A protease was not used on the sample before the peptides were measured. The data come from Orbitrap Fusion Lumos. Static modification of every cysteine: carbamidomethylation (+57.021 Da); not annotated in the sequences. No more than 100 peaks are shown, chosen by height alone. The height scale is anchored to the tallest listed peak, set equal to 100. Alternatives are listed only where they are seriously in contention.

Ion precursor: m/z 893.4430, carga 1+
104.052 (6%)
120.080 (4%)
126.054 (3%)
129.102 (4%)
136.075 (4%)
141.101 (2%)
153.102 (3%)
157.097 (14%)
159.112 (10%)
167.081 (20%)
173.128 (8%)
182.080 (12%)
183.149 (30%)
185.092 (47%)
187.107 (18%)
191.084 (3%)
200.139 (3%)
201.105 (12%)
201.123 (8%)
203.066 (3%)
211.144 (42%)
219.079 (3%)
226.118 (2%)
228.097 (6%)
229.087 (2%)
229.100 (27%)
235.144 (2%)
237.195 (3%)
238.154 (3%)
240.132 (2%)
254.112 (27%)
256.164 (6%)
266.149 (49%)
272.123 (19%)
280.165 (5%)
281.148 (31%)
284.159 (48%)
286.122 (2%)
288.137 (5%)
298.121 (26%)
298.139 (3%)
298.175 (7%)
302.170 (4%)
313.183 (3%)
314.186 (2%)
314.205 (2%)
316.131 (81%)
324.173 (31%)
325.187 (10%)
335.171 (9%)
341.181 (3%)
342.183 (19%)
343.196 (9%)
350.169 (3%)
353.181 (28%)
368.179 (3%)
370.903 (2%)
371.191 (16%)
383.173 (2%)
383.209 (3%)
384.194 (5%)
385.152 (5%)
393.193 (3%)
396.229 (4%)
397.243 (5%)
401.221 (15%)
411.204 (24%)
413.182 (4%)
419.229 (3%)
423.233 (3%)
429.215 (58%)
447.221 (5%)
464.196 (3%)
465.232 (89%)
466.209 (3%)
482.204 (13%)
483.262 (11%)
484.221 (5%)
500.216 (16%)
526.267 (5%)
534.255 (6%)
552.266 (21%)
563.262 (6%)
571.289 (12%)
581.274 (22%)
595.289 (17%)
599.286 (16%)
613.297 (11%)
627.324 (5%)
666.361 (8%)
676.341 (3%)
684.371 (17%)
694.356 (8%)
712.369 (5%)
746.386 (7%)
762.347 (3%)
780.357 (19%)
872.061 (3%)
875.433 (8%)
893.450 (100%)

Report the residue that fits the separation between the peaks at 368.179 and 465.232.
That is a gap of 97.053, so it matches proline (P) (residue mass 97.053).

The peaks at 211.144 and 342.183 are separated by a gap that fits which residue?
It works out to 131.039, which fits methionine (M) (residue mass 131.040).

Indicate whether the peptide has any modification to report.
Negative.

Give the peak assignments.
immonium M 104.052
immonium Y 136.075
y1+ 182.080
a2+ 183.149
b2+ 211.144
int(SPS-H2O) 254.112
int(PSV-H2O) 266.149
int(SPS) 272.123
y2+ 281.148
int(PSV) 284.159
int(PMS-H2O) 298.121
int(PMS) 316.131
b3+ 342.183
y3-H2O+ 350.169
y3+ 368.179
int(SPSV) 371.191
a4+ 401.221
b4-H2O+ 411.204
int(PMSP) 413.182
b4+ 429.215
y4-H2O+ 447.221
y4+ 465.232
int(PMSPS) 500.216
b5+ 526.267
y5-H2O+ 534.255
y5+ 552.266
b6-H2O+ 595.289
int(PMSPSV) 599.286
b6+ 613.297
a7+ 684.371
b7-H2O+ 694.356
b7+ 712.369
y7-H2O+ 762.347
y7+ 780.357
parent-H2O+ 875.433

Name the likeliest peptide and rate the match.
  LPMSPSVY (firm, 99%)